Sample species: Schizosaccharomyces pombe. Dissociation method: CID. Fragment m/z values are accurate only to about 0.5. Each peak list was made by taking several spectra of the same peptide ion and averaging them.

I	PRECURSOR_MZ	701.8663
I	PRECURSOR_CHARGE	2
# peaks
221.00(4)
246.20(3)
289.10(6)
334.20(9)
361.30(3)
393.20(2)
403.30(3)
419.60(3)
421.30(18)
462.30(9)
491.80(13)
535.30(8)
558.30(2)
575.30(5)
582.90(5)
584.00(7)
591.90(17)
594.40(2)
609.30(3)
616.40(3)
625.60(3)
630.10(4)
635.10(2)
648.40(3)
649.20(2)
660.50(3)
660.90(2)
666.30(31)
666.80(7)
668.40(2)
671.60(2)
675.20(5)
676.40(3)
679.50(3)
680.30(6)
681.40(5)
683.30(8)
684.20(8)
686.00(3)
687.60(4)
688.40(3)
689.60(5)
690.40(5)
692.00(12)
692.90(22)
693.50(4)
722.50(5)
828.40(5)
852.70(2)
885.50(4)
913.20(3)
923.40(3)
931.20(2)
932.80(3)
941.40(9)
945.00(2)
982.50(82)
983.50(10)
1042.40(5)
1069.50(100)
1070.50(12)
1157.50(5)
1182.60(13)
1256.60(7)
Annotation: y2 +VK at 246.20, y3 +D at 361.30, y4 +T at 462.30, y5 +I at 575.30, y6 +F at 722.50, y7 +Y at 885.50, y8 +P at 982.50, y8 2+ at 491.80, y9 +S at 1069.50, y9 2+ at 535.30, y10 +I at 1182.60, y10 2+ at 591.90, b2 +GY at 221.00, b3 +I at 334.20, b4 +S at 421.30, b7 +PYF at 828.40, b8 +I at 941.40, b9 +T at 1042.40, b10 +D at 1157.50, b11 +V at 1256.60, y5-NH3 at 558.30, b4-H2O at 403.30, b8-H2O at 923.40, a4 at 393.20, precursor-H2O 2+ at 692.90, y8 iso1 at 983.50, y9 iso1 at 1070.50
Rank 1: GYISPYFITDVK
Confidence in the match: very high
Alternative assignments: none found
Mods: none
Molecular formula: C68H99N13O19
Calculated monoisotopic mass: 1401.7180 Da
Matched intensity: 68%
Bond coverage: 10 of 11